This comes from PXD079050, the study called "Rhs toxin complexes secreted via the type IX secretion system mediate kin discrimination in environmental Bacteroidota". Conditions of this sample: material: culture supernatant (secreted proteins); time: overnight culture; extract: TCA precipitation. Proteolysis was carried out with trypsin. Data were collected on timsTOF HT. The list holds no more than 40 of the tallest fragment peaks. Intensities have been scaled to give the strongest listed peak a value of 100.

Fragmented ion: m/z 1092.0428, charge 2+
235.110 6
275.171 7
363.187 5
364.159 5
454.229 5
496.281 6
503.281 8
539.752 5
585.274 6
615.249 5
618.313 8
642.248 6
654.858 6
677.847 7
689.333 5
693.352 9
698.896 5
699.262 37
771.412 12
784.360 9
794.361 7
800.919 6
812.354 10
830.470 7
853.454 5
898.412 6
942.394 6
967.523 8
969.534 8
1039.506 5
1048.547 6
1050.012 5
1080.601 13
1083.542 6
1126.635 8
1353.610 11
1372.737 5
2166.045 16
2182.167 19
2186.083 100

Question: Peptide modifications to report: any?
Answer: None.

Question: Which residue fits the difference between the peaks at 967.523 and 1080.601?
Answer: The residue matching the gap of 113.078 is leucine or isoleucine (L/I), residue mass 113.084.

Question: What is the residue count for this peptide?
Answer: 19 residues.

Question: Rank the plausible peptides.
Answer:
#1 SFEDYGIQYLHLVDLDGAK: 0.99

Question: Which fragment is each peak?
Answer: 275.171 (y3 +GAK); 503.281 (y5 +LD); 618.313 (y6 +D); 830.470 (y8 +LV); 967.523 (y9 +H); 1080.601 (y10 +L); 771.412 (y14(2+)); 235.110 (b2 +SF); 642.248 (b5 +EDY); 699.262 (b6 +G); 812.354 (b7 +I); 1353.610 (b11); 677.847 (y12-17(2+)); 1039.506 (y18-18(2+)); 1083.542 (prec-17(2+))

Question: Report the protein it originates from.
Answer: 1-(5-phosphoribosyl)-5-[(5-phosphoribosylamino)methylideneamino] imidazole-4-carboxamide isomerase (hisA, A0A3M7TFL9), residues 38 to 56.

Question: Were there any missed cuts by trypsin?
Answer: None present.

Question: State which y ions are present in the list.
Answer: y3, y5, y6, y8, y9, y10 and y14.